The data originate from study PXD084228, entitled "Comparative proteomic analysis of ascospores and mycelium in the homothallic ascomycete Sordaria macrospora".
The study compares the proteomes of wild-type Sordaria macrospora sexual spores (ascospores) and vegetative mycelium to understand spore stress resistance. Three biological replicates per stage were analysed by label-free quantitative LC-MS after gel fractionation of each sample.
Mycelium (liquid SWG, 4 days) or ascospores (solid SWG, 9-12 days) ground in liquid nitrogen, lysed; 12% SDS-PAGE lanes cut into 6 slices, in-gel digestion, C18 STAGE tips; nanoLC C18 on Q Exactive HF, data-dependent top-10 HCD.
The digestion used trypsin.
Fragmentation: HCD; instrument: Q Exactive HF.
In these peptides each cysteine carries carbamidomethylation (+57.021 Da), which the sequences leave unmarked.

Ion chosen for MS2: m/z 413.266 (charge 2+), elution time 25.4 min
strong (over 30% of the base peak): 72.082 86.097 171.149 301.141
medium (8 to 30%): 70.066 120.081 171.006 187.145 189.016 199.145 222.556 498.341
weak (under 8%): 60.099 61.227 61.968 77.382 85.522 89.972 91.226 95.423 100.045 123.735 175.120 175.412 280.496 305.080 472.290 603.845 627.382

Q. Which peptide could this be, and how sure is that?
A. VVEPLLR
Estimated confidence: probable

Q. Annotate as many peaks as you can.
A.
m/z 70.066: imm P
m/z 72.082: imm V
m/z 86.097: imm L/I
m/z 171.149: a2
m/z 175.120: y1
m/z 199.145: b2
m/z 498.341: y4
m/z 627.382: y5

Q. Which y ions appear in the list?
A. y1, y4 and y5.

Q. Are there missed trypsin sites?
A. Missed sites: 0.